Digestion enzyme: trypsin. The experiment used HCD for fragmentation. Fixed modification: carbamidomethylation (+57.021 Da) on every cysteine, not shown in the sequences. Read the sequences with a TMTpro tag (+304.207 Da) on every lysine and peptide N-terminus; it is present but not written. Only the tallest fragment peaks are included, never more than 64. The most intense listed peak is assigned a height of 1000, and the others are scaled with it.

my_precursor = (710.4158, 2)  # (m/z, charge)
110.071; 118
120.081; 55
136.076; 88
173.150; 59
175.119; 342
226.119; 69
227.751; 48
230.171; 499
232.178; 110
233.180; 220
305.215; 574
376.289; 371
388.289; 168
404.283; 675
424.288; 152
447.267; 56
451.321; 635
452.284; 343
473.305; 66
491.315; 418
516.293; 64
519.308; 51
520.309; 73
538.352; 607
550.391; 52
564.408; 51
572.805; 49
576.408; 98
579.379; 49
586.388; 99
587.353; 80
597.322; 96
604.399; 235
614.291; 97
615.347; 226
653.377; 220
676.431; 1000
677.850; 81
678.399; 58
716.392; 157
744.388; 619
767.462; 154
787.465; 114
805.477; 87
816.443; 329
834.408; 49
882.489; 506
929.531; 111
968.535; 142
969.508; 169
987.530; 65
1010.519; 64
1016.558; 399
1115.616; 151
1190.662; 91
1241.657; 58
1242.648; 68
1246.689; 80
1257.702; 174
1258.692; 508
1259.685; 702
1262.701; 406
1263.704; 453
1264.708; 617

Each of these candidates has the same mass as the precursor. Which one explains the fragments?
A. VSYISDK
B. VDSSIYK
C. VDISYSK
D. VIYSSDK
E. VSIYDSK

Which one? E, VSIYDSK. Matched b and y ions stand at 8 for A, 5 for B, 7 for C, 6 for D and 11 for E.

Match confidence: 90%
Fragment ions: 136.076 is Y immonium, 305.215 is tag ion, 376.289 is a1, 404.283 is b1, 451.321 is y1, 473.305 is b2-H2O, 491.315 is b2, 538.352 is y2, 576.408 is a3, 586.388 is b3-H2O, 604.399 is b3, 653.377 is y3, 767.462 is b4, 816.443 is y4, 882.489 is b5, 929.531 is y5, 1016.558 is y6